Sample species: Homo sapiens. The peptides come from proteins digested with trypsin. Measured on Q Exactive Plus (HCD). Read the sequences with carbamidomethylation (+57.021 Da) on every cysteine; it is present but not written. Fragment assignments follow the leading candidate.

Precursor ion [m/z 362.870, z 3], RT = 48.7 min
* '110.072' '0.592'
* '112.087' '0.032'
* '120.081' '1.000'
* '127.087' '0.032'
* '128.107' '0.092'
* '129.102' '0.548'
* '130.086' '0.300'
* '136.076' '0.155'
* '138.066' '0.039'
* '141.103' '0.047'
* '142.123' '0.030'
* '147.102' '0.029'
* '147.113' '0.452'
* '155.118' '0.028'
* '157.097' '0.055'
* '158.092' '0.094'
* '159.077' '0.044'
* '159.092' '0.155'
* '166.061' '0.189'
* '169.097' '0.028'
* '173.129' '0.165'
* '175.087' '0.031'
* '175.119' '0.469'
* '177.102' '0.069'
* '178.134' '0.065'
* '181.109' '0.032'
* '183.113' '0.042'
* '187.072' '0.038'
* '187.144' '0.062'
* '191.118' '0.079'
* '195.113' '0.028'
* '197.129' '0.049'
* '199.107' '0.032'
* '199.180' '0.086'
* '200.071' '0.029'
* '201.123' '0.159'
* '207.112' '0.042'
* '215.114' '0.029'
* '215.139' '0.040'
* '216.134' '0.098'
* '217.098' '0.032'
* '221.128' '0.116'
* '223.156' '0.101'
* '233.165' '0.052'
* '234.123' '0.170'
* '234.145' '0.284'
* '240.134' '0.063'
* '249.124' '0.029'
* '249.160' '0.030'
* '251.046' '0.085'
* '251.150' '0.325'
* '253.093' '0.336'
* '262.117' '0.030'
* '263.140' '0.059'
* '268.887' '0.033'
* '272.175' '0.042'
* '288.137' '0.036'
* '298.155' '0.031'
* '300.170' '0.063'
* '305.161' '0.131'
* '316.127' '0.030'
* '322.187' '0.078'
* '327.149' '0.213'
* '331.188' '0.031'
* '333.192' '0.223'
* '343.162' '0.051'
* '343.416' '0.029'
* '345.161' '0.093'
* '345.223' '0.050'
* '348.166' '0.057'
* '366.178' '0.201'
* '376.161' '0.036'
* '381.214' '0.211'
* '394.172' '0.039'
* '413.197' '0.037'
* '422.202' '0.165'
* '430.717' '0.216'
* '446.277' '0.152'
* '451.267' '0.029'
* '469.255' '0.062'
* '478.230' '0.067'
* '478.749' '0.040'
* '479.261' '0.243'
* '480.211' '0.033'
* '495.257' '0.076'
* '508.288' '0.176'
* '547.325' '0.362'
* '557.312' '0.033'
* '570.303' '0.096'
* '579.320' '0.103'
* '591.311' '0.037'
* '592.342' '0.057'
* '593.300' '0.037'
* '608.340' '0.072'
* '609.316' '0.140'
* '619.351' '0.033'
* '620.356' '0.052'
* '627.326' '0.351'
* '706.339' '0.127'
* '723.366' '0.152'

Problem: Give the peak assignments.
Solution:
120.081 → F immonium
110.072 → H immonium
129.102 → y1-H2O
147.113 → y1
130.086 → y1-NH3
234.145 → y2
479.261 → b4
430.717 → y7^2
381.214 → y3
366.178 → internal-LHD
422.202 → y7-NH3^2
723.366 → y6
706.339 → y6-NH3
216.134 → y2-H2O
199.180 → a2
495.257 → y4
608.340 → y5
478.230 → y4-NH3
240.134 → b4^2
592.342 → b5
343.162 → internal-DLN
478.749 → y8-NH3^2
591.311 → y5-NH3
451.267 → a4

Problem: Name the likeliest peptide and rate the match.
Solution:
1. LLHDLNFSK	99%

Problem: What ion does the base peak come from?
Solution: The peak at m/z 120.081 is the ion F immonium, which here means the immonium ion of phenylalanine.

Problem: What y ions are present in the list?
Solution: y1, y2, y3, y4, y5, y6 and y7.